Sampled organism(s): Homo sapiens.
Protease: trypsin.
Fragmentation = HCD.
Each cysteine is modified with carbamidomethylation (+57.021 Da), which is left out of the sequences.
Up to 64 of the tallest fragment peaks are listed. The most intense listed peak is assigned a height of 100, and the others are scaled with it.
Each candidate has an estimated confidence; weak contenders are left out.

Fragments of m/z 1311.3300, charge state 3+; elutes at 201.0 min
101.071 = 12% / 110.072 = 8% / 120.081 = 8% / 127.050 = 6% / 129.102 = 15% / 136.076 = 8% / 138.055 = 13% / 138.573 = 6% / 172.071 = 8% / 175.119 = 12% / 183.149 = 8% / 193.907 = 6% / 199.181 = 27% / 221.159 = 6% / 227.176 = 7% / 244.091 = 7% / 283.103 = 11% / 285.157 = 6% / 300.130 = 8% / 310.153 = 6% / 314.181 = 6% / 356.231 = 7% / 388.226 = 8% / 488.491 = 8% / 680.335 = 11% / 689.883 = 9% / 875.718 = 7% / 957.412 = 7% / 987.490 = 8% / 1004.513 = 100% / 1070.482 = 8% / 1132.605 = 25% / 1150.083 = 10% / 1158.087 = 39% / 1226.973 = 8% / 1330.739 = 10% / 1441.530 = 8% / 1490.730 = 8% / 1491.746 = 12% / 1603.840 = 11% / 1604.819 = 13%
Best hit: ILQGNENGNFIISTDPNTNEGVLCVVKPLNYEVNR at M+1
Estimated probability: 85%
Other possibilities: -
Molecular formula: C170H272N48O57S
Calculated monoisotopic mass: 3929.9582 Da
Share of listed intensity explained: 62%
Cleavages seen: 9 of 34
Species: Homo sapiens
Neutral mass: 3930.968 Da (M+1 peak)
Order not shown by the fragments: Q3-D15, P16-V22, L23-C24, P28-N30, Y31-E32, V33-N34
Ion assignments:
y1: 175.119
y3: 388.226
y5: 680.335
y8: 1004.513
y9: 1132.605
y11: 1330.739
y13: 1603.840
y20^2: 1158.087
b2: 227.176
y8-17: 987.490
b10-17: 1070.482
a2: 199.181
int(GN): 172.071
int(NE): 244.091
int(QGN): 300.130
imm. Q: 101.071
imm. F: 120.081
imm. Y: 136.076